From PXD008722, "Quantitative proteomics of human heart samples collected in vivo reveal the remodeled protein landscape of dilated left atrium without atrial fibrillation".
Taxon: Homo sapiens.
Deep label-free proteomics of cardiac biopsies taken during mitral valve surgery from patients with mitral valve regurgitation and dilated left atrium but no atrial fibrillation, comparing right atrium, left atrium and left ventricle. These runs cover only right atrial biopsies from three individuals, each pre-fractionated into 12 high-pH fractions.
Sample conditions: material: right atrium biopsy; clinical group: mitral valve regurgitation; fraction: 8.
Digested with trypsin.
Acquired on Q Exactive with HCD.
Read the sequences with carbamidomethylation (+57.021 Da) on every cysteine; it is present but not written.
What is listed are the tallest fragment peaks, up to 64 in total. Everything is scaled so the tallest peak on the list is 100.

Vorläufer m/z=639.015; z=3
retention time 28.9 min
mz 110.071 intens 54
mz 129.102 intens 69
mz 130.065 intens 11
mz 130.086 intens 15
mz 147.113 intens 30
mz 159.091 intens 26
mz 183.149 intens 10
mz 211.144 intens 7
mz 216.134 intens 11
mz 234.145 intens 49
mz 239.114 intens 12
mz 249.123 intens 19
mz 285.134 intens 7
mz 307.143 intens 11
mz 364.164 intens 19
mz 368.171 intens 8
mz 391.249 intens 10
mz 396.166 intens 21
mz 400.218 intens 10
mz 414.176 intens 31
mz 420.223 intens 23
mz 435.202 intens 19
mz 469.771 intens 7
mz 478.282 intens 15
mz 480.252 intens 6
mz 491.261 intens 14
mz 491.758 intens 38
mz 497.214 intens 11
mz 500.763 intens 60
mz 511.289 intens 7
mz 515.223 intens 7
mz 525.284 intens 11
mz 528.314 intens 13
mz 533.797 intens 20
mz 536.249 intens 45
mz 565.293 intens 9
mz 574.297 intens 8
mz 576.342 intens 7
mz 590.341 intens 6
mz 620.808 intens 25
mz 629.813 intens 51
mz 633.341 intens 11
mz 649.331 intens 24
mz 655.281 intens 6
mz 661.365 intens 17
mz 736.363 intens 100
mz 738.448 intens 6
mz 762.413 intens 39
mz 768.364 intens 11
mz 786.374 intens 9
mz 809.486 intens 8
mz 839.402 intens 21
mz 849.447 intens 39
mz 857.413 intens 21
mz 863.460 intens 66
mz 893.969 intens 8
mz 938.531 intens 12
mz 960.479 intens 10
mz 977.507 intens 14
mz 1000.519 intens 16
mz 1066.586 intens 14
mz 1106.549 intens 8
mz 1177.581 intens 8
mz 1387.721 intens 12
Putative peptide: none found